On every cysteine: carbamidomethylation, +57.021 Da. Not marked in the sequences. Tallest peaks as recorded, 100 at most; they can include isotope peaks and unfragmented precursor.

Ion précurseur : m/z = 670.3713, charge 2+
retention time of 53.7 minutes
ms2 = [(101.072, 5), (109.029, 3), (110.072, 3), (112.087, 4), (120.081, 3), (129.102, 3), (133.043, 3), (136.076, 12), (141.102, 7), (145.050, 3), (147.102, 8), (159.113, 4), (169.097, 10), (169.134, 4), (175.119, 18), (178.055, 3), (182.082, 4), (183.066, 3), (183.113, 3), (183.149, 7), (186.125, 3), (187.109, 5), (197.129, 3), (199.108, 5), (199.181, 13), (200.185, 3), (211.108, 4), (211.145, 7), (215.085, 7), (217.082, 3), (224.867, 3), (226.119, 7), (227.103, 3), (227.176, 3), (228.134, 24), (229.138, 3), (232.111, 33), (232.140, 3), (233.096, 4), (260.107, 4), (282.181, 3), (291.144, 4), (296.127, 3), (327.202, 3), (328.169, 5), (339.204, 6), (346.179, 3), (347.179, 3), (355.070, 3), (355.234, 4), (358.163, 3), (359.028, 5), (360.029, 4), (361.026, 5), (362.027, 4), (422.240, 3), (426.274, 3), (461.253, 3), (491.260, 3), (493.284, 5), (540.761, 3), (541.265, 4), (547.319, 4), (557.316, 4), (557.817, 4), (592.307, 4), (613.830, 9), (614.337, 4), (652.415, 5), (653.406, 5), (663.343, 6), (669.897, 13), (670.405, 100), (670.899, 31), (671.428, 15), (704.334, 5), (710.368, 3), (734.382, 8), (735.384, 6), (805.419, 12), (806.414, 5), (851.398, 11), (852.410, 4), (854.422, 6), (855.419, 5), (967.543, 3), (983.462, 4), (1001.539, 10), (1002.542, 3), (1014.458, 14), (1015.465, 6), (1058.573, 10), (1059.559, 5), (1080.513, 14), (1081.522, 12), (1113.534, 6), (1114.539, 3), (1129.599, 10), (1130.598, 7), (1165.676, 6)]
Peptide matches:
* LPAGPVAAATGATSR (99%)
Modifications: none
Calculated monoisotopic mass: 1338.7256 Da
Error: +1.9 ppm
Matched intensity: 19%
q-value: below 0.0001
Protein: Uncharacterized protein (CHLRE_11g480600v5, A0A2K3D8N7)
Position in protein: 113-127
Taxon: Chlamydomonas reinhardtii
Neutral mass: 1338.728 Da
Stretches of unproven order: P5-V6, G11-S14
Assigned peaks:
175.119 → y1
805.419 → y9
1129.599 → y13
1001.539 → y11
613.830 → y14^2
734.382 → y8
226.119 → internal-PAG
211.145 → b2
1130.598 → y13 iso1
183.149 → a2
339.204 → b4
735.384 → y8 iso1
663.343 → y7
592.307 → y6
614.337 → y14^2 iso1
112.087 → R-NH3 immonium
1002.542 → y11 iso1
422.240 → internal-PAGPV
282.181 → b3
491.260 → y5

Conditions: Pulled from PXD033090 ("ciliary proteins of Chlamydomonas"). Sample from Chlamydomonas reinhardtii. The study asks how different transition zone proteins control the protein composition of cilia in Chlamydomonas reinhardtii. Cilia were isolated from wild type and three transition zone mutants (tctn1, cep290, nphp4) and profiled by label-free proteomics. Conditions of this sample: strain: 21gr (CC-1690, mt+); genotype: wild type; material: cilia. Peptides were produced with trypsin as the protease. The fragmentation method was HCD, and the measurements were made on Q Exactive HF.